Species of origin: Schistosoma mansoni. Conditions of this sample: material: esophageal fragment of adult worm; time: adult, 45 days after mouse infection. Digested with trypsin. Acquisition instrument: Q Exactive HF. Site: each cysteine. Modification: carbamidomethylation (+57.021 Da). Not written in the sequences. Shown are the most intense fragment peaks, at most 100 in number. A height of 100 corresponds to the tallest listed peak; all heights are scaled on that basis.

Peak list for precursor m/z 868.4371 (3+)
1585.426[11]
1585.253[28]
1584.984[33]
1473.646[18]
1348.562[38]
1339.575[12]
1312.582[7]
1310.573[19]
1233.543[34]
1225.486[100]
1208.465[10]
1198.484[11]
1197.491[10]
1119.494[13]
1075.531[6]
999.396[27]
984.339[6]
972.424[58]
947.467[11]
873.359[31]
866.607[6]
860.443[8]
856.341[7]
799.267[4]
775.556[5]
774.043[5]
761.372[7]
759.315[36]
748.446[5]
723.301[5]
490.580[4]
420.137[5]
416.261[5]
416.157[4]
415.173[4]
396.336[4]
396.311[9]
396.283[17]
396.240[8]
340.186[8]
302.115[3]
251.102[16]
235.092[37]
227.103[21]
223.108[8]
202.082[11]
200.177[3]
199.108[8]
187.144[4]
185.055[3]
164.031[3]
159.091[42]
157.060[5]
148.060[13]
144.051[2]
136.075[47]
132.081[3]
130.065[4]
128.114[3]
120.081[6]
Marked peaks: 136.075 imm. Y, 416.261 y3+, 761.372 y6+, 860.443 y7+, 947.467 y8+, 1075.531 y9+
Candidate peptides:
1) AIDEGVDLLNPEVYQSVTEDQLR - toss-up, 60%